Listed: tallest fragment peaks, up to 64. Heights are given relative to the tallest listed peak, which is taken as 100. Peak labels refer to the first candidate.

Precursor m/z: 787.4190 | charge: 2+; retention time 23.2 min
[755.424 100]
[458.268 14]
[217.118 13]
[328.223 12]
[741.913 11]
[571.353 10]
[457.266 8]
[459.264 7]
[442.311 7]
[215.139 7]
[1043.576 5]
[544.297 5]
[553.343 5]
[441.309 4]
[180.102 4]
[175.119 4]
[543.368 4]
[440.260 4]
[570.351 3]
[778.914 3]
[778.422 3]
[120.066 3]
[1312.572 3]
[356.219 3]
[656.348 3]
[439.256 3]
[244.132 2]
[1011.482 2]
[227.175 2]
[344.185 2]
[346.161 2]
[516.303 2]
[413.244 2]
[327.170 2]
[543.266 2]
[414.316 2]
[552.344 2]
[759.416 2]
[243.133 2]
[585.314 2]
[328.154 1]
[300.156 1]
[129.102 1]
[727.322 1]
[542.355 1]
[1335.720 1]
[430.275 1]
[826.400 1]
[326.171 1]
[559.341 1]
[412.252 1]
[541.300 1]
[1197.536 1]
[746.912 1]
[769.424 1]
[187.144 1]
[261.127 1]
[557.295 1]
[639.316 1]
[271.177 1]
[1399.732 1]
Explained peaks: 175.12 -> y1 +R | 1043.58 -> y9 | 1399.73 -> b12 | 271.18 -> y2-NH3 | 1335.72 -> b12-CH4SO | 755.42 -> prec-CH4SO^2 | 778.42 -> prec-H2O^2 | 778.91 -> prec-NH3^2
Assignment: M(ox)NLRPEEISSIIR
How sure: about even
Close rivals: none in contention
Neutral mass: 1572.823 Da

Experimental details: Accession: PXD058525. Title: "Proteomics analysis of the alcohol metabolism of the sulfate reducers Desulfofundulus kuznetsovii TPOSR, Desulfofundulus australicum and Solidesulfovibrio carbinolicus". The sample: organism: Desulfofundulus kuznetsovii; strain: TPOSR; material: cells; genotype: wild type; treatment: electron donor: lactate (control); dose: 20 mM; time: mid-exponential phase; setting: 55 °C. Protease: trypsin. Fragment spectra were generated by HCD and measured on Orbitrap Exploris 480.